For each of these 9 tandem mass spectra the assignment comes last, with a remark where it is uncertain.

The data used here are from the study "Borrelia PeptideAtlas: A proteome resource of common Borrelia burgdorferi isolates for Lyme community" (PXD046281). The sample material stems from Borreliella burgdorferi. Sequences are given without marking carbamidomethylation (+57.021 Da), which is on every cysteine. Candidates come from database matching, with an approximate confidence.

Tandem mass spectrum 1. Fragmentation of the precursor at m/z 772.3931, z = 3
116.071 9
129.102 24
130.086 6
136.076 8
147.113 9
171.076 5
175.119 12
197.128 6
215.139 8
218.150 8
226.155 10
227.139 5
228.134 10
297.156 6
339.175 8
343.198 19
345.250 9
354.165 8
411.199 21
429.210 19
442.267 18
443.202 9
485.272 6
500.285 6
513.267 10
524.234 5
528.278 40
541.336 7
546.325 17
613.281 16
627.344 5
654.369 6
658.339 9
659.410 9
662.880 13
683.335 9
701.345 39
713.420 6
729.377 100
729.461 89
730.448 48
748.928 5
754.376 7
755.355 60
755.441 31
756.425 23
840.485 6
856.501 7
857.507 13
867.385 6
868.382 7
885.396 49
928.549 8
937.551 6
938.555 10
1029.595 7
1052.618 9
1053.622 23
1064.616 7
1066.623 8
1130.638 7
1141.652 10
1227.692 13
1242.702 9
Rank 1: no confident match
Measured neutral mass: 2314.157 Da

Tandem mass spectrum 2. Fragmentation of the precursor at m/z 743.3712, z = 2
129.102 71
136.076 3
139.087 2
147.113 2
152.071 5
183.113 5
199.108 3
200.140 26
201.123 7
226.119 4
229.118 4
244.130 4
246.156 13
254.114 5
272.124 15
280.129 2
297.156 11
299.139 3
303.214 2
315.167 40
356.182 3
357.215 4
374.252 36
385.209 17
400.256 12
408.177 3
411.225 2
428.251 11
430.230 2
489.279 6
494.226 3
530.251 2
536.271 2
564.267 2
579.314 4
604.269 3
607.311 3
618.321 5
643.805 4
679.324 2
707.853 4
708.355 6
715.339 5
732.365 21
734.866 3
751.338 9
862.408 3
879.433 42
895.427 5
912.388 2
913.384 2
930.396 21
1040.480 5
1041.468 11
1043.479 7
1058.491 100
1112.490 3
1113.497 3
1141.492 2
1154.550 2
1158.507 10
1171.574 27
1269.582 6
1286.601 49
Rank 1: not identified
Measured neutral mass: 1484.728 Da

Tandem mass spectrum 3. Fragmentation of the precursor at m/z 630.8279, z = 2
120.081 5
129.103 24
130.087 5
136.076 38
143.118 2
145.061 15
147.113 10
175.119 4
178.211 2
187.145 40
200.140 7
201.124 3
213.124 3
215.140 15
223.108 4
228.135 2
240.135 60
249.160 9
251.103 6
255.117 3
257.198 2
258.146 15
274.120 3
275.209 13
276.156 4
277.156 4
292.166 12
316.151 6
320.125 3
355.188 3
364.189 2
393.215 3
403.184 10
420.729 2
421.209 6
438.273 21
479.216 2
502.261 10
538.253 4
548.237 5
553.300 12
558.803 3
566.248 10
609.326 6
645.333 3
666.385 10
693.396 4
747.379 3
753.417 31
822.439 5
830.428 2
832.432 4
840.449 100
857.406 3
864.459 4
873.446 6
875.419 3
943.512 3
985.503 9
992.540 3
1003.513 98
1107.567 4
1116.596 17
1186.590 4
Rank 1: [Acetyl]-TLYSSLDYKK picked at isotope +1
Confidence: 90%
Calculated monoisotopic mass: 1258.6445 Da; Intensity explained: 64%; Measured neutral mass: 1259.641 Da (M+1 peak)
Annotated peaks:
* 129.10 = y1-H2O
* 130.09 = y1-NH3
* 136.08 = imm Y
* 147.11 = y1
* 201.12 = int. SL
* 223.11 = int. YS-CO
* 249.16 = int. LY-CO
* 251.10 = int. YS
* 257.20 = y2-H2O
* 275.21 = y2
* 277.16 = int. LY
* 292.17 = int. YK
* 316.15 = int. SLD
* 364.19 = int. LYS
* 403.18 = int. SSLD
* 420.73 = y7 2+
* 438.27 = y3
* 479.22 = int. SLDY
* 502.26 = y8 2+
* 553.30 = y4
* 558.80 = y9 2+
* 666.39 = y5
* 753.42 = y6
* 822.44 = y7-H2O
* 840.45 = y7
* 985.50 = y8-H2O
* 1003.51 = y8
* 1116.60 = y9

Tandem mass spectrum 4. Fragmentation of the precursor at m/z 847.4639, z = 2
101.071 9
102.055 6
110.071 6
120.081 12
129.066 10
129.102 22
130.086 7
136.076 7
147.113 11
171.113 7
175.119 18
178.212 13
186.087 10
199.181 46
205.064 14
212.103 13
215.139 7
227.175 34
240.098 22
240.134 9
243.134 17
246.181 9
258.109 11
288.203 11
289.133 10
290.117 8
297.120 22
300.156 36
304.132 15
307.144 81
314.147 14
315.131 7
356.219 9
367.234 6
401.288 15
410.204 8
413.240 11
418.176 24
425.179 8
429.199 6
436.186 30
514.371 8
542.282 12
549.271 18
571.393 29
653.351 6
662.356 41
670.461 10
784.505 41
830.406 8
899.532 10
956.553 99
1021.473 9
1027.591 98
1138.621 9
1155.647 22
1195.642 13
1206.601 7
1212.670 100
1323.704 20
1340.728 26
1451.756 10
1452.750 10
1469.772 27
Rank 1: no reliable match
Measured neutral mass: 1692.913 Da

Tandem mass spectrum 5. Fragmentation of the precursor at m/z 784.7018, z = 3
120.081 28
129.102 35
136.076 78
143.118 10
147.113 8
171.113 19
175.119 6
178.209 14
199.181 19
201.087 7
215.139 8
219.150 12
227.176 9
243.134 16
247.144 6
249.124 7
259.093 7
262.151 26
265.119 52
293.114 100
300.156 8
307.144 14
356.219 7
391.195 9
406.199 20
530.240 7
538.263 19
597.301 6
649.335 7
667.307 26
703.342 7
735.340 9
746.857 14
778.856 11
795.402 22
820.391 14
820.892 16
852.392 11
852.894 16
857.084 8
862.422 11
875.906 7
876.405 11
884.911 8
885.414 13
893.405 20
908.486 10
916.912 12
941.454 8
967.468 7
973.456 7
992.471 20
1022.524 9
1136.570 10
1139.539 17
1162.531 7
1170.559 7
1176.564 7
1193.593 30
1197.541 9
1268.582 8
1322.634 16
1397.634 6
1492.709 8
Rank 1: YEIIEFSM[Oxidation]EGNNLKEFESR picked at isotope +1
Confidence: 99%
Calculated monoisotopic mass: 2350.0787 Da; Intensity explained: 70%; Measured neutral mass: 2351.084 Da (M+1 peak)
Annotated peaks:
* 120.08 = imm F
* 136.08 = imm Y
* 175.12 = y1
* 199.18 = int. II-CO
* 215.14 = int. EI-CO
* 227.18 = int. II
* 243.13 = int. EI
* 262.15 = y2
* 265.12 = a2
* 293.11 = b2
* 356.22 = int. EII
* 391.20 = y3
* 406.20 = b3
* 538.26 = y4
* 597.30 = y10 2+
* 667.31 = y5
* 703.34 = y12-CH4SO 2+
* 735.34 = y12 2+
* 746.86 = y13-CH4SO 2+
* 778.86 = y13 2+
* 795.40 = b6
* 820.39 = y14-CH4SO 2+
* 820.89 = y14-CH4SO 2+ 13C
* 852.39 = y14 2+
* 852.89 = y14 2+ 13C
* 884.91 = y15-CH4SO 2+
* 885.41 = y15-CH4SO 2+ 13C
* 908.49 = y7
* 916.91 = y15 2+
* 941.45 = y16-CH4SO 2+
* 973.46 = y16 2+
* 1022.52 = y8
* 1136.57 = y9
* 1176.56 = y10-NH3
* 1193.59 = y10
* 1322.63 = y11
* 1492.71 = y13-CH4SO

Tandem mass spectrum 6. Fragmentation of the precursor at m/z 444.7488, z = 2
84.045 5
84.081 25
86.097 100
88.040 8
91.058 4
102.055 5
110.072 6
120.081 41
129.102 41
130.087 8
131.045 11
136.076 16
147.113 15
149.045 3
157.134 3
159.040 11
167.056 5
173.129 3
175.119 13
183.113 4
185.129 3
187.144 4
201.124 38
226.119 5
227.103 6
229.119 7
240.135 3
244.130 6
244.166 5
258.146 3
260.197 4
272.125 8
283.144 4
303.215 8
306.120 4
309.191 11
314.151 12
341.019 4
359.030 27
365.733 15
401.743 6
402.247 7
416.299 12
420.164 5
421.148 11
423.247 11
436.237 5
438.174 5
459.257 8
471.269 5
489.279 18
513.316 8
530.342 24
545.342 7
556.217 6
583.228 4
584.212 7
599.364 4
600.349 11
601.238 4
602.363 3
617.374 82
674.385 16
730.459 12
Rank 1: KN[Deamidated]DNIRK
Confidence: 99%
Calculated monoisotopic mass: 887.4825 Da; Intensity explained: 34%; Measured neutral mass: 887.483 Da
Annotated peaks:
* 84.08 = imm K-NH3
* 86.10 = imm L/I
* 88.04 = imm D
* 129.10 = y1-H2O
* 130.09 = y1-NH3
* 147.11 = y1
* 226.12 = b2-H2O
* 227.10 = b2-NH3
* 244.13 = b2
* 303.22 = y2
* 416.30 = y3
* 436.24 = precursor-NH3 2+
* 513.32 = y4-NH3
* 530.34 = y4

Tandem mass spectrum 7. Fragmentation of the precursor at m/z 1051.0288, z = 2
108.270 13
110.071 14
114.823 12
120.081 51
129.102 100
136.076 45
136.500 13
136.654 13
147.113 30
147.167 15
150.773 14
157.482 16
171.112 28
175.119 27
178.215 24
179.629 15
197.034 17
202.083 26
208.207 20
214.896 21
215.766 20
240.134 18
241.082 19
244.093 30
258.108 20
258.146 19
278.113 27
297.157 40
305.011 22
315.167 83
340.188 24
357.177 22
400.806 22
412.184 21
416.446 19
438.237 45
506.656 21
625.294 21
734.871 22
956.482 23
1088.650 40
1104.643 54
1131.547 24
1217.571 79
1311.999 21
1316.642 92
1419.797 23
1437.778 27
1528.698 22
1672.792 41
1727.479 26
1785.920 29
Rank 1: none found
Measured neutral mass: 2100.043 Da

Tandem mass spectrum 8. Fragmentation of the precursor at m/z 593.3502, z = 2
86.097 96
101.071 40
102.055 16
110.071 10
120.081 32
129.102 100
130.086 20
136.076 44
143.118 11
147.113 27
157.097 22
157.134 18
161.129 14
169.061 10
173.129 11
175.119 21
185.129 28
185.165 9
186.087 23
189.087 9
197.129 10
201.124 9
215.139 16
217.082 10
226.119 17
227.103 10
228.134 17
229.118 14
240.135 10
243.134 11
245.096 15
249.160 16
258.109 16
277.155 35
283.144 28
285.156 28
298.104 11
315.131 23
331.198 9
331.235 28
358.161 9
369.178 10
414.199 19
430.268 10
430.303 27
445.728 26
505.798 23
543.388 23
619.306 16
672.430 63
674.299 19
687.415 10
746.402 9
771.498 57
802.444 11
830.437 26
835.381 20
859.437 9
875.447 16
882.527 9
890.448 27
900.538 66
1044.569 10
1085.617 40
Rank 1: [Acetyl]-KN[Deamidated]N[Deamidated]KNLVLAK
Confidence: 35%
Also possible: [Acetyl]-KNN[Deamidated]KNLVLAK picked at isotope +1 (25%); [Acetyl]-KNNKN[Deamidated]LVLAK picked at isotope +1 (15%); [Acetyl]-KN[Deamidated]NKN[Deamidated]LVLAK (15%)
Measured neutral mass: 1184.686 Da
Annotated peaks, assuming the first:
* 86.10 = imm L/I
* 129.10 = y1-H2O
* 130.09 = y1-NH3
* 143.12 = a1
* 147.11 = y1
* 201.12 = y2-NH3
* 331.24 = y3
* 430.30 = y4
* 543.39 = y5

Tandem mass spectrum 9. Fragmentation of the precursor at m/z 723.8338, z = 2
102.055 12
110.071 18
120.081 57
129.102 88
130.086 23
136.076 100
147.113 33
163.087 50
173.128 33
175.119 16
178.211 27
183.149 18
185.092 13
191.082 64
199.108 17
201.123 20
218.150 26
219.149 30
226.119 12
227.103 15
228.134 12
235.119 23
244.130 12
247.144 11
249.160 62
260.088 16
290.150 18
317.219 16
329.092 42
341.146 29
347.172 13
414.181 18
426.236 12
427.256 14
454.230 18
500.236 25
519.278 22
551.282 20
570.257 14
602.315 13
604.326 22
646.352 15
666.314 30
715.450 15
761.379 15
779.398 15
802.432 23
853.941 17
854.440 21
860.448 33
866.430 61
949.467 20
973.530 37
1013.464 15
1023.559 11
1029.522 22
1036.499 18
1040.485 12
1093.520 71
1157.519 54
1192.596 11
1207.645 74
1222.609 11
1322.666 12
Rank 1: [Acetyl]-FVGSM[Oxidation]SLM[Oxidation]SDVAK picked at isotope +1
Confidence: 90%
Calculated monoisotopic mass: 1444.6578 Da; Intensity explained: 38%; Measured neutral mass: 1445.653 Da (M+1 peak)
Annotated peaks:
* 120.08 = imm F
* 129.10 = y1-H2O
* 130.09 = y1-NH3
* 147.11 = y1
* 201.12 = y2-NH3
* 218.15 = y2
* 226.12 = int. VGS-H2O
* 244.13 = int. VGS
* 317.22 = y3
* 519.28 = y5
* 570.26 = y11-H2O 2+
* 602.32 = y6-CH4SO
* 666.31 = y6
* 779.40 = y7
* 802.43 = y8-CH4SO
* 866.43 = y8
* 949.47 = y9-CH4SO
* 1013.46 = y9
* 1036.50 = y10-CH4SO
* 1093.52 = y11-CH4SO
* 1157.52 = y11
* 1192.60 = y12-CH4SO